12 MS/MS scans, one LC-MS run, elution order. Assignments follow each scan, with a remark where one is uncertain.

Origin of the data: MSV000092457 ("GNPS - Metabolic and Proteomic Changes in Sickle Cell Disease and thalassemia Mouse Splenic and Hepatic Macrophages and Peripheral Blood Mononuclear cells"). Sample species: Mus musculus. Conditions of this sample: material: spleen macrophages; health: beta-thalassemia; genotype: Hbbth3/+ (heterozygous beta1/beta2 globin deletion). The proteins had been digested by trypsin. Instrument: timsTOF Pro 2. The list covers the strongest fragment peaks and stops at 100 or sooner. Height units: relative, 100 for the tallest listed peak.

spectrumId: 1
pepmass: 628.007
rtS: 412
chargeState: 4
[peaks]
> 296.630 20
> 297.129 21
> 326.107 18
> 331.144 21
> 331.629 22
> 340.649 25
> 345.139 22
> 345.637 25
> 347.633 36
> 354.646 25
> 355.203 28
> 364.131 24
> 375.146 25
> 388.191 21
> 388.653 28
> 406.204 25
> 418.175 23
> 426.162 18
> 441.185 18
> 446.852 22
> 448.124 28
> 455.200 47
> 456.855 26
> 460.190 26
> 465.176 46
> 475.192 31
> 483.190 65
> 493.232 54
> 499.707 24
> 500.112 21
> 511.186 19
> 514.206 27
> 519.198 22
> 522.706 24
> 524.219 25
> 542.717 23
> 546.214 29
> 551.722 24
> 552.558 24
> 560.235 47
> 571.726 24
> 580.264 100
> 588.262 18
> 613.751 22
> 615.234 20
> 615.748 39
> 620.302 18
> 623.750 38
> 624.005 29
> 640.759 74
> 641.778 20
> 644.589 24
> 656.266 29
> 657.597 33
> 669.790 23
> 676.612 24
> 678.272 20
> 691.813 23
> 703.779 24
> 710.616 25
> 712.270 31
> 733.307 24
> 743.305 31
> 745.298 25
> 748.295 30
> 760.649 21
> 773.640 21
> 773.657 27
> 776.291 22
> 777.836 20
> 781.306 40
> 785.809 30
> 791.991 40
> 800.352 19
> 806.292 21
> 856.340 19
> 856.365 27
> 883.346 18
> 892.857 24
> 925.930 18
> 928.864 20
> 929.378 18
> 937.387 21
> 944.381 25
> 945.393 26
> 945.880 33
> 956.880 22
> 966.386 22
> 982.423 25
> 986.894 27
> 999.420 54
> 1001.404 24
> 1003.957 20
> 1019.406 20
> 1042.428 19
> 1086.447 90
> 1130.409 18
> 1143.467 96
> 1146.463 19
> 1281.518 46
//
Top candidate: HGSGSGHSSSYGQHGSGSGW[Dioxidation]SSSSGR [probable]
Explained intensity: 38%; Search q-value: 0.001; Protein's organism: Homo sapiens; Residues the ladder does not order: H1-S3, G4-S5, G12-Q13, G17-G19, S23-R26
Matched peaks: 345.139: b8-H2O^2, 388.191: y4-H2O, 388.653: b9-H2O^2, 406.204: y4, 441.185: b10^2, 455.200: a6, 465.176: b6-H2O, 475.192: b15^3, 483.190: b6, 493.232: y5, 522.706: b11^2, 580.264: y6, 623.750: precursor-NH3^4, 624.005: precursor-NH3^4 M+1, 640.759: y13^2, 703.779: b15-NH3^2, 733.307: y15^2, 743.305: y23^3, 781.306: y7-NH3, 856.340: b19^2, 892.857: y18-H2O^2, 945.393: y19^2, 956.880: b20-NH3^2, 999.420: y10, 1042.428: y21^2, 1086.447: y11, 1143.467: y12

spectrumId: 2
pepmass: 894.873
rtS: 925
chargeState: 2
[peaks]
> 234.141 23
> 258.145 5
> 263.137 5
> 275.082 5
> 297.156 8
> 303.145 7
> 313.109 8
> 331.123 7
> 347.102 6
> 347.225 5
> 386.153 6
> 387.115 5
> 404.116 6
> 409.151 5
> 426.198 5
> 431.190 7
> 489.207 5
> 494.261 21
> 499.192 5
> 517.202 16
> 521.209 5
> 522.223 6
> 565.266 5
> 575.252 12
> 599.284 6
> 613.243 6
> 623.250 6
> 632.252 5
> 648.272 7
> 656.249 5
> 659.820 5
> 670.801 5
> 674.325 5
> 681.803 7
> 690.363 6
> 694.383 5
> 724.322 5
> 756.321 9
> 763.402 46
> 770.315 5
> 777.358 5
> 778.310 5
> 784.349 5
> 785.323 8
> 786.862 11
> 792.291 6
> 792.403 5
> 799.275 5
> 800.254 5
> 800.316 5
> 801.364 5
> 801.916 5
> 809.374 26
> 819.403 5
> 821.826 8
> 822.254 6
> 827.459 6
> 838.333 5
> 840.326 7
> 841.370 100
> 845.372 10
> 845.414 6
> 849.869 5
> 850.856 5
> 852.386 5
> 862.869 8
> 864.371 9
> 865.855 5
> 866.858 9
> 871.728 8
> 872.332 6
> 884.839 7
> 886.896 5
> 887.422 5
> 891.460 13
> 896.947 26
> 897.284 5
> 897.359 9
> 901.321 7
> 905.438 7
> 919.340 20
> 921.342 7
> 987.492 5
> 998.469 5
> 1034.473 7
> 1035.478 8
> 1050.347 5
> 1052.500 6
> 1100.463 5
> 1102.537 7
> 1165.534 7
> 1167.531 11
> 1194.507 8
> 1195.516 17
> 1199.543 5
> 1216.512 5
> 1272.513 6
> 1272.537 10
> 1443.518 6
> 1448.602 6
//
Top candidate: LGC[Carbamidomethyl]GEGGC[Carbamidomethyl]GAC[Carbamidomethyl]TVM[Dioxidation]ISK [uncertain]
Matched peaks: 234.141: y2, 303.145: a3, 347.225: y3, 499.192: b5-H2O, 517.202: b5, 613.243: b7-H2O, 838.333: y16^2, 852.386: y7-H2O, 901.321: b10-H2O, 919.340: b10, 998.469: y9, 1272.537: y12

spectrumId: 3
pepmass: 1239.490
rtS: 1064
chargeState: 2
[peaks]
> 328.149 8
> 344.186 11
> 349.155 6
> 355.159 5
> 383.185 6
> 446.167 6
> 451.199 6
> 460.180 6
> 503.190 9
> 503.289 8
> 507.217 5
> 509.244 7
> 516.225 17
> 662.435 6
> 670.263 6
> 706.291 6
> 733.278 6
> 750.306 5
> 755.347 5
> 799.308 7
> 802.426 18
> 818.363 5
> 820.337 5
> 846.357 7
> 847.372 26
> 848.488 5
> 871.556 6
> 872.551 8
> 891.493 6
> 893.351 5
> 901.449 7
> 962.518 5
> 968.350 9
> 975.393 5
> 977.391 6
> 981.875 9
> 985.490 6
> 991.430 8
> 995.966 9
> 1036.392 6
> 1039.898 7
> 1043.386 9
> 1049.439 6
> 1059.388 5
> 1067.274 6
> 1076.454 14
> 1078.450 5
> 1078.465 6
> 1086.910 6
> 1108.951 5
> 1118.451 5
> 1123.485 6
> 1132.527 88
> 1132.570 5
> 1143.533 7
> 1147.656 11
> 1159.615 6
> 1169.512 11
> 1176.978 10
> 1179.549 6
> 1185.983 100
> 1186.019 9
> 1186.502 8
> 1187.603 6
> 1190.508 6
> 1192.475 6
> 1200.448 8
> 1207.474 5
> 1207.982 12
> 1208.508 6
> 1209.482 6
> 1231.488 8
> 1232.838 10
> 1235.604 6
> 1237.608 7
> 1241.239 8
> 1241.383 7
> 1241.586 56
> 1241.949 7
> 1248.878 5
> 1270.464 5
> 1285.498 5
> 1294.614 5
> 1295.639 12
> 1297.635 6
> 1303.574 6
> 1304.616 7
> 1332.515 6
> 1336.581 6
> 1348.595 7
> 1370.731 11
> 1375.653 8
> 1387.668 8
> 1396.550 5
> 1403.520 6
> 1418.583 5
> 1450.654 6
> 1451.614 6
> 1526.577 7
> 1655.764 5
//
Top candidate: unassigned

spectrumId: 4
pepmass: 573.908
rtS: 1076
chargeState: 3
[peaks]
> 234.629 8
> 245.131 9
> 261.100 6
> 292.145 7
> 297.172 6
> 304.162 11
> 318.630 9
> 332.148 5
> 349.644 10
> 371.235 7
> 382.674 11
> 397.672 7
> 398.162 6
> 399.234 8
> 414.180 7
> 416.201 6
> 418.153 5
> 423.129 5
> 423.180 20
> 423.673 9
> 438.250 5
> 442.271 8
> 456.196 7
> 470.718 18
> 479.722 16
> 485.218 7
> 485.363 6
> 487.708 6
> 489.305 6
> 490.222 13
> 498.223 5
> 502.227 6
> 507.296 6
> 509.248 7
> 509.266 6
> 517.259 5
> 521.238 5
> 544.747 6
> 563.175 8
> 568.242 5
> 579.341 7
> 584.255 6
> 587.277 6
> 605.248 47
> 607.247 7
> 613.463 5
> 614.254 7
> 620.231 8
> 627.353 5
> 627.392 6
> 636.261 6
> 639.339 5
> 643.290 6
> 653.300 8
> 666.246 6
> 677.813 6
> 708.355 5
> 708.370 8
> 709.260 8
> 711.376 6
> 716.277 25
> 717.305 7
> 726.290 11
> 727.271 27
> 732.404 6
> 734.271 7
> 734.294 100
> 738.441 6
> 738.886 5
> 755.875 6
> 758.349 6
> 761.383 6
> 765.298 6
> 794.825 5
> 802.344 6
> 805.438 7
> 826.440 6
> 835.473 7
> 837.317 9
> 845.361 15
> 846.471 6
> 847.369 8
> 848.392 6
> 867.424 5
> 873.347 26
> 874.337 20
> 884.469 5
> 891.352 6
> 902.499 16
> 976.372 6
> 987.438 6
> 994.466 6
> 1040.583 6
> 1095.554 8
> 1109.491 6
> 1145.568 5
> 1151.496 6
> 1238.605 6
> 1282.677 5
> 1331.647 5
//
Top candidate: QPKD[Dehydrated]C[Carbamidomethyl]DFLEDGEER [outside chance] / QPKDC[Carbamidomethyl]D[Dehydrated]FLEDGEER [outside chance] / QPKDC[Carbamidomethyl]DFLE[Dehydrated]DGEER [outside chance]
The site of the modification is ambiguous.
Matched peaks, assuming the first: 304.162: y2, 485.218: b8-NH3^2, 490.222: y4, 568.242: precursor-NH3^3, 605.248: y5, 607.247: b10-NH3^2, 709.260: b6-NH3, 716.277: y6-H2O, 726.290: b6, 734.294: y6, 845.361: a7, 847.369: y7, 873.347: b7, 994.466: y8, 1109.491: y9

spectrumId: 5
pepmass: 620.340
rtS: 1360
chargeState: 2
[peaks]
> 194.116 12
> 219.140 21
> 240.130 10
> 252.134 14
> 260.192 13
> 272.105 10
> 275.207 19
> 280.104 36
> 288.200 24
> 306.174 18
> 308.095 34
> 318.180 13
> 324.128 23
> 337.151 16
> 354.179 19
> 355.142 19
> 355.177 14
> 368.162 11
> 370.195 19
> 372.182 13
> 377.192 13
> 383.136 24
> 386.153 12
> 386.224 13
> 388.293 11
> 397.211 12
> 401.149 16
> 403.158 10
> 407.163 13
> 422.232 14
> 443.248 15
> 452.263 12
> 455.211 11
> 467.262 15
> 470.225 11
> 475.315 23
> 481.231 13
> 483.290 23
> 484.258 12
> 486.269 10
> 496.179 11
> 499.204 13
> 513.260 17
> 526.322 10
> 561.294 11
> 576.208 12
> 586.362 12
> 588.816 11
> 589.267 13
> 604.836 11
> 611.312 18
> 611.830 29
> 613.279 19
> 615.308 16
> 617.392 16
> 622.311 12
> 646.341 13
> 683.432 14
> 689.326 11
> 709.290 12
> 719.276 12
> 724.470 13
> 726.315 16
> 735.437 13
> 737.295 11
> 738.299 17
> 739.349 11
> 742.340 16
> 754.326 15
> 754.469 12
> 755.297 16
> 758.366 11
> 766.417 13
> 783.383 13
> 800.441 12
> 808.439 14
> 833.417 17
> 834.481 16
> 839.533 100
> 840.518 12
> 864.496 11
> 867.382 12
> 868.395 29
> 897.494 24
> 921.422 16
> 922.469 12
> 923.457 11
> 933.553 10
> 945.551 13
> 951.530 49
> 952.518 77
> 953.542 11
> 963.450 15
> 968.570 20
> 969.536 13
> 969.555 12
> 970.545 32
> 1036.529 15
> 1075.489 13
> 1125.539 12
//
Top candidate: C[Pyro-carbamidomethyl]KEPQQIILK [outside chance]
Matched peaks: 260.192: y2, 272.105: b2, 383.136: b3-H2O, 401.149: b3, 611.830: precursor-NH3^2, 737.295: b6-NH3, 754.326: b6, 839.533: y7, 963.450: b8-NH3, 968.570: y8

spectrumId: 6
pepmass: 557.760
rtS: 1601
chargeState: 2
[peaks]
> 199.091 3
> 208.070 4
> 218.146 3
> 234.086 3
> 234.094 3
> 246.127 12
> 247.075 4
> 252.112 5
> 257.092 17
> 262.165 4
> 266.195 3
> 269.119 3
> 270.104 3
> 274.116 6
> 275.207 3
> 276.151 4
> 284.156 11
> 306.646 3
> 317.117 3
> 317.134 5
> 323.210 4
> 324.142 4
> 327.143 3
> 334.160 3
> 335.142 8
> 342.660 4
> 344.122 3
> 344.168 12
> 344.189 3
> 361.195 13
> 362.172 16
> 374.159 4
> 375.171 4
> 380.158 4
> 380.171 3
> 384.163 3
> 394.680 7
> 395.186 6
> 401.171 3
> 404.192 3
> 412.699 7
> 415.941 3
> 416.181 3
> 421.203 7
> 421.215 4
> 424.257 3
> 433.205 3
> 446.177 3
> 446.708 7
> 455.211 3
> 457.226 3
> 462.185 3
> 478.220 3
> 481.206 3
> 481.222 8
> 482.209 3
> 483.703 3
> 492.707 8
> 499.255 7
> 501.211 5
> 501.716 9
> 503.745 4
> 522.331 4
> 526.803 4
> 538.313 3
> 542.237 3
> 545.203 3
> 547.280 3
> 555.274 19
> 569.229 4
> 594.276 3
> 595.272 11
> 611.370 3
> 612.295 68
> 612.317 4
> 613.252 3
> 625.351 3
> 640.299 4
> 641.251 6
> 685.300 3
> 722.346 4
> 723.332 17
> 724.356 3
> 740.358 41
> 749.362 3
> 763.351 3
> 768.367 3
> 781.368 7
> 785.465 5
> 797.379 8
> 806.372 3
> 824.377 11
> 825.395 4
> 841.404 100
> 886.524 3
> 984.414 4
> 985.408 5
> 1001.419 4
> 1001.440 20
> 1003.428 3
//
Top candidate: LC[Carbamidomethyl]TQGGHWR [secure]
Explained intensity: 54%; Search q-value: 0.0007; Protein's organism: Mus musculus; Cleavage: one end was not made by the enzyme; Residues the ladder does not order: G6-H7, W8-R9
Matched peaks: 246.127: a2, 324.142: int(HW), 344.168: y2-NH3, 361.195: y2, 362.172: y6-NH3^2, 375.171: b3, 412.699: y7-NH3^2, 421.203: y7^2, 481.222: y3-NH3, 492.707: y8-NH3^2, 542.237: b5-H2O, 555.274: y4, 595.272: y5-NH3, 612.295: y5, 723.332: y6-NH3, 740.358: y6, 824.377: y7-NH3, 841.404: y7, 984.414: y8-NH3, 1001.440: y8

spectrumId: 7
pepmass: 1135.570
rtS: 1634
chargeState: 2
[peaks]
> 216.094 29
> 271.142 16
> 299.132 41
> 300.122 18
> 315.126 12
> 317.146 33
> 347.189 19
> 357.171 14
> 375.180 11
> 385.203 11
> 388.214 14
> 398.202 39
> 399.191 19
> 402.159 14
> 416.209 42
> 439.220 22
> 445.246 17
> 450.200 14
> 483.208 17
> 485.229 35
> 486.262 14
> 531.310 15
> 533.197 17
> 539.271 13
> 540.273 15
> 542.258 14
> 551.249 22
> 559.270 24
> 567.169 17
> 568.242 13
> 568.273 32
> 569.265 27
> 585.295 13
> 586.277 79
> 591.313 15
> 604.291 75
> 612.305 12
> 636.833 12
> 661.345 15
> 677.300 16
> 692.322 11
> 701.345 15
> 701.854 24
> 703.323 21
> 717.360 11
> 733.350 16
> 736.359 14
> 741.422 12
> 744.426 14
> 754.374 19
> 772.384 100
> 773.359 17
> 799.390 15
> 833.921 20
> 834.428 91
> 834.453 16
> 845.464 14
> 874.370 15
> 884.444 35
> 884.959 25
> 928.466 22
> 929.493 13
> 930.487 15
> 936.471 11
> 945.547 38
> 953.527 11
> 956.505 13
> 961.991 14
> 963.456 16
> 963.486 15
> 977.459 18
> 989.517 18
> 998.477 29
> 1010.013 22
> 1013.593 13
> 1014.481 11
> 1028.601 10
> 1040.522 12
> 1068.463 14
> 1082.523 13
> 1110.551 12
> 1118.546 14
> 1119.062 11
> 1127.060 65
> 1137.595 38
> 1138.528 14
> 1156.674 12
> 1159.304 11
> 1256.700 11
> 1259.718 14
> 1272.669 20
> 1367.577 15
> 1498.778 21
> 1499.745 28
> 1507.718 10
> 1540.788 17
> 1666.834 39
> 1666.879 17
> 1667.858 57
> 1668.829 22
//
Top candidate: SQTVSTPAPEPVIDSTEAIEAK [secure]
Explained intensity: 40%; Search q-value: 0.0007; Protein's organism: Mus musculus; Cleavage: one end was not made by the enzyme; Residues the ladder does not order: S1-Q2, P9-E10, P11-I13, D14-E17, A18-I19, E20-K22
Matched peaks: 216.094: b2, 299.132: b3-H2O, 300.122: b3-NH3, 317.146: b3, 347.189: y3, 385.203: int(VSTP), 388.214: a4, 398.202: b4-H2O, 399.191: b4-NH3, 416.209: b4, 485.229: b5-H2O, 531.310: y5, 586.277: b6-H2O, 591.313: int(PAPEPV), 604.291: b6, 636.833: y12^2, 701.345: b7, 754.374: b8-H2O, 772.384: b8, 833.921: y16^2, 884.444: y17^2, 963.456: y9, 998.477: b10, 1127.060: precursor-NH3^2, 1272.669: y12, 1498.778: y14, 1666.834: y16

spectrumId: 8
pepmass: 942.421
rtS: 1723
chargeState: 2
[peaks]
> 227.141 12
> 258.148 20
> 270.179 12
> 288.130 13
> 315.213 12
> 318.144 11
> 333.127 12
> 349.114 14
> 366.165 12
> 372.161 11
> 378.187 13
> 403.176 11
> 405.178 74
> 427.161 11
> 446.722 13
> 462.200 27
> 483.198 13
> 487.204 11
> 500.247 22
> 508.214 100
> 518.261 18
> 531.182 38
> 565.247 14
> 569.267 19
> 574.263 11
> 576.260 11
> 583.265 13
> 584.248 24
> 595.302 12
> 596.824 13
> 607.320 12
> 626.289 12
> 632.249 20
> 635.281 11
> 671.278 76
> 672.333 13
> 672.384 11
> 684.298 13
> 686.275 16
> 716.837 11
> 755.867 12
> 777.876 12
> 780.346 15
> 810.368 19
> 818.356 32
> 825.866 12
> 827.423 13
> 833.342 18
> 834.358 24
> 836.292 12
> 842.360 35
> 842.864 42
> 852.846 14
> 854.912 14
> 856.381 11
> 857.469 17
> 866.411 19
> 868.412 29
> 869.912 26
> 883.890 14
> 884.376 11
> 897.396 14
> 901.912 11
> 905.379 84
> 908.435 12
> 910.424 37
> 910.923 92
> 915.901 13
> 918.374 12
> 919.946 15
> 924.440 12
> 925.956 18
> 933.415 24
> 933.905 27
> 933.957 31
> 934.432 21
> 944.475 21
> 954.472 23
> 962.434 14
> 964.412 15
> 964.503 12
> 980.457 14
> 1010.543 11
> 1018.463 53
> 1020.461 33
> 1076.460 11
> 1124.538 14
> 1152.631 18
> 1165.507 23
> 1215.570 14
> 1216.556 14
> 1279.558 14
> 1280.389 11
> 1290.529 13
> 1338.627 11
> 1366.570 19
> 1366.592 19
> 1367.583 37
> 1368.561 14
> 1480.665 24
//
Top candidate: TVGM[Oxidation]LSNMISFYDM[Dioxidation]AR [outside chance]
Matched peaks: 258.148: b3, 405.178: b4, 500.247: b5-H2O, 518.261: b5, 583.265: y9^2, 810.368: y14-CH4SO^2, 833.342: b8-NH3, 834.358: y6, 842.360: y14^2, 842.864: y14^2 M+1, 910.424: precursor-CH4SO^2, 933.415: precursor-H2O^2, 933.905: precursor-NH3^2, 1165.507: y9, 1279.558: y10, 1366.570: y11

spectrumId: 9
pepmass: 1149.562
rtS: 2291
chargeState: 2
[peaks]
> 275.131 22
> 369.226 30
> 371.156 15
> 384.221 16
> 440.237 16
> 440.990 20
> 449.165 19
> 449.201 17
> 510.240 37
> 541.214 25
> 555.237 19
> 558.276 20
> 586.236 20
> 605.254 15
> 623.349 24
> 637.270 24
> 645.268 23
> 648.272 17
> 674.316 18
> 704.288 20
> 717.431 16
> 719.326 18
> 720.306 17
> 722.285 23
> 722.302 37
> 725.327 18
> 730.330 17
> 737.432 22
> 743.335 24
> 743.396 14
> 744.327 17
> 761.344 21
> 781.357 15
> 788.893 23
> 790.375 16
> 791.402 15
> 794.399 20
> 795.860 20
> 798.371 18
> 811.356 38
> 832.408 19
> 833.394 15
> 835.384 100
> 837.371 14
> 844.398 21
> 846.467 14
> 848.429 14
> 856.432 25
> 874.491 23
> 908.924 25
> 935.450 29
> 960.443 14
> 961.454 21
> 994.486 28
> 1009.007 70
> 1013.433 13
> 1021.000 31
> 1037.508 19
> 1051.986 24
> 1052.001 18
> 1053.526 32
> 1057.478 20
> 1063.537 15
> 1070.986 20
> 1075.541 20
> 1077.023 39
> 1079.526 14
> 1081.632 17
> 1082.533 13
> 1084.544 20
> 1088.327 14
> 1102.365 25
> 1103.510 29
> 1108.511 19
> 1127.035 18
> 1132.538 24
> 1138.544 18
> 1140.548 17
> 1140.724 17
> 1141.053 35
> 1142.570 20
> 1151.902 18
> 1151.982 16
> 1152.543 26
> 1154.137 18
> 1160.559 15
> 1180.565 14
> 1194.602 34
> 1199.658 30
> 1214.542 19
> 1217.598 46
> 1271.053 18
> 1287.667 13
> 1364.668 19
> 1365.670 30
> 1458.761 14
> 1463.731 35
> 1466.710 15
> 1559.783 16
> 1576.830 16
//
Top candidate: SPASDTYIVFGEAKIEDLSQQ [favoured]
Matched peaks: 275.131: y2, 371.156: int(PASD), 674.316: y12-NH3^2, 704.288: b7-H2O, 719.326: y6, 722.302: b7, 832.408: y7, 835.384: b8, 1138.544: b11, 1140.548: precursor-H2O^2, 1141.053: precursor-NH3^2, 1142.570: y10-H2O, 1160.559: y10, 1217.598: y11, 1364.668: y12, 1365.670: y12 M+1, 1463.731: y13, 1466.710: b14, 1559.783: y14-NH3, 1576.830: y14

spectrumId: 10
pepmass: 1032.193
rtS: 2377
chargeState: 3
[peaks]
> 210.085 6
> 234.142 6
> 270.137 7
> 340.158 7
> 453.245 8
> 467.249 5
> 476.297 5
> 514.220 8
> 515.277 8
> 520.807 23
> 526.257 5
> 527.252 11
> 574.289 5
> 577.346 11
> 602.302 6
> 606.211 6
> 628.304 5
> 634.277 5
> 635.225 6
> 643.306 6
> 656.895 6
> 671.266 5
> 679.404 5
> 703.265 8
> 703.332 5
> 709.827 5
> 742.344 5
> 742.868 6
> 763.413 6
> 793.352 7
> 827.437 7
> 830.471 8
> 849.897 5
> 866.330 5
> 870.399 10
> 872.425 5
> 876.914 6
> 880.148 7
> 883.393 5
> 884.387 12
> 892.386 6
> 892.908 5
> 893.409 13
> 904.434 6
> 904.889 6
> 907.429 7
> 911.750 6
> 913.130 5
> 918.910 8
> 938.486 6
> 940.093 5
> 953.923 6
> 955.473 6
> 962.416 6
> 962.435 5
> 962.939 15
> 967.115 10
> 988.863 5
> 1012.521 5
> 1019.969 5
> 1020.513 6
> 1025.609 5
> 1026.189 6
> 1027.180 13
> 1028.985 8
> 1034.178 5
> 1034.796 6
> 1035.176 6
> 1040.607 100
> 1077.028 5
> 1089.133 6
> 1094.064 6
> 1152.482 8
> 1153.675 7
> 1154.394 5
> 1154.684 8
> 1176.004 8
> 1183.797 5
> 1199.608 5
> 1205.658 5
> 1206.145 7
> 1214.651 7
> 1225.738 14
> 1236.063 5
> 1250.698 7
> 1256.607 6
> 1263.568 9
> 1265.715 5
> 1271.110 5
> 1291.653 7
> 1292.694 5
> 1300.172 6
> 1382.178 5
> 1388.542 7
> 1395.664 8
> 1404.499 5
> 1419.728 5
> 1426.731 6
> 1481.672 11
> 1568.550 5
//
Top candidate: [Glu->pyro-Glu]-EVESVTPEHC[Carbamidomethyl]IFASNTSALPINQIAAVSK [outside chance]
Matched peaks: 234.142: y2, 453.245: int(PINQ), 520.807: y10^2, 526.257: b5, 577.346: y11^2, 830.471: y8, 883.393: b16-H2O^2, 892.386: b16^2, 962.435: b18-H2O^2, 962.939: b18-NH3^2, 1026.189: precursor-H2O^3, 1040.607: y10, 1153.675: y11, 1154.684: y11 M+1, 1263.568: b11, 1481.672: b13

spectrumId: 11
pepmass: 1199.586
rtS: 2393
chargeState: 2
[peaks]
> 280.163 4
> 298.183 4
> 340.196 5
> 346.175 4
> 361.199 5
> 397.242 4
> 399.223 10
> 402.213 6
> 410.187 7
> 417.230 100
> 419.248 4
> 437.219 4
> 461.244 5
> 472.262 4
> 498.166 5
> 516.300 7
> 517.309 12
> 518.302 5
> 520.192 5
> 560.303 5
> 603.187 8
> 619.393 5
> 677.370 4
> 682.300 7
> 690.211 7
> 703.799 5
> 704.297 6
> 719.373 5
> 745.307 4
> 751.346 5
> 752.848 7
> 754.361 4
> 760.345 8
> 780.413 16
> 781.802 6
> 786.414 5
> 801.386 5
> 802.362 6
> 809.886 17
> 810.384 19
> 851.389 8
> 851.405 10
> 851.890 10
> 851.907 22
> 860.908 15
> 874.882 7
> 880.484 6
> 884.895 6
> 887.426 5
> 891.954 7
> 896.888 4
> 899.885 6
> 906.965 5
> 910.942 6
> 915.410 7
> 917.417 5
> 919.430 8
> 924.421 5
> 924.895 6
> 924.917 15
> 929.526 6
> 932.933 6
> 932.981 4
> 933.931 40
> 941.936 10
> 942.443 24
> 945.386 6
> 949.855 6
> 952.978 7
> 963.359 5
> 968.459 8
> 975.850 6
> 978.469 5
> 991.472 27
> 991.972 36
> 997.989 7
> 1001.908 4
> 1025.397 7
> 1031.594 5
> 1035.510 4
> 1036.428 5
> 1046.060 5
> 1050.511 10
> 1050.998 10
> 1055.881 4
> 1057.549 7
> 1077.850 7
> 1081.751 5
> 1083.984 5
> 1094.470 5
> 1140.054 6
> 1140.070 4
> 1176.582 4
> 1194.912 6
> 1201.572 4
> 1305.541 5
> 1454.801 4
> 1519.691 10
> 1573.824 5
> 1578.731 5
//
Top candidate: NEDEDSPNKLYTLVTYVPVTT [probable]
Explained intensity: 39%; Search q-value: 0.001; Protein's organism: Mus musculus; Cleavage: one end was not made by the enzyme; Residues the ladder does not order: N1-D5, P7-Y11, T15-Y16, P18-T20
Matched peaks: 340.196: int(PNK), 397.242: int(VPVT), 399.223: y4-H2O, 417.230: y4, 516.300: y5, 603.187: b5, 690.211: b6, 703.799: b12^2, 704.297: b12^2 M+1, 751.346: b13-H2O^2, 760.345: b13^2, 780.413: y7, 809.886: b14^2, 810.384: b14^2 M+1, 851.405: b15-H2O^2, 851.890: b15-NH3^2, 932.933: b16-H2O^2, 941.936: b16^2, 991.472: b17^2, 991.972: b17^2 M+1, 1140.054: b20^2, 1305.541: b11, 1519.691: b13

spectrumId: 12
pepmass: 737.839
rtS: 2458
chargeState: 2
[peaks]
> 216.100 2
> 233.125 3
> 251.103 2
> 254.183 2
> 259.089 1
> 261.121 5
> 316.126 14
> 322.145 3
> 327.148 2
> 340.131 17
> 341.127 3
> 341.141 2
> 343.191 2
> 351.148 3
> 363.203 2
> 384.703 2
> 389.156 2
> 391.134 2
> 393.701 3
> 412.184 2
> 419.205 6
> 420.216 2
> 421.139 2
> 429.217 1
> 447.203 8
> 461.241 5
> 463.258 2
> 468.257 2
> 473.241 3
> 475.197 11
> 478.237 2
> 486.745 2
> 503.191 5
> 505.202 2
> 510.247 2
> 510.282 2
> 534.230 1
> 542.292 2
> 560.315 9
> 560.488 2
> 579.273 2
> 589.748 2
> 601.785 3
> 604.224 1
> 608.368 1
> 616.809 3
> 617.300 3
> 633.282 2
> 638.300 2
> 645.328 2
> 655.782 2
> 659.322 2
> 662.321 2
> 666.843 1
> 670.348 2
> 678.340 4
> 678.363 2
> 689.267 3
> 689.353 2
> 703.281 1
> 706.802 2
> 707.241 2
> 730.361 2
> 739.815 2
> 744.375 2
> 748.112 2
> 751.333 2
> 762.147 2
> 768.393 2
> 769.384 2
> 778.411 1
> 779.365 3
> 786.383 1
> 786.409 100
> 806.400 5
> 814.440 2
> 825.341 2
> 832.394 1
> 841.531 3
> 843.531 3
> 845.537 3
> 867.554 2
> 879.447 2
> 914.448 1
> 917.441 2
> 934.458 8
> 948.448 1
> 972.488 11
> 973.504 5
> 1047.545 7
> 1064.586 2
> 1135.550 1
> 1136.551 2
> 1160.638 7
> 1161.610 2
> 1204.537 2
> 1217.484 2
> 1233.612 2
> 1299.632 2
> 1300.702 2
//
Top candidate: C[Pyro-carbamidomethyl]VPYWPEVGTQR [favoured]
Matched peaks: 233.125: int(PY-CO), 261.121: int(PY), 340.131: b3, 384.703: y7-H2O^2, 393.701: y7^2, 447.203: int(PYW), 461.241: y4, 475.197: a4, 478.237: y8-NH3^2, 486.745: y8^2, 503.191: b4, 542.292: y5-H2O, 560.315: y5, 616.809: y10^2, 689.267: b5, 689.353: y6, 768.393: y7-H2O, 769.384: y7-NH3, 786.409: y7, 972.488: y8, 1135.550: y9, 1136.551: y9 M+1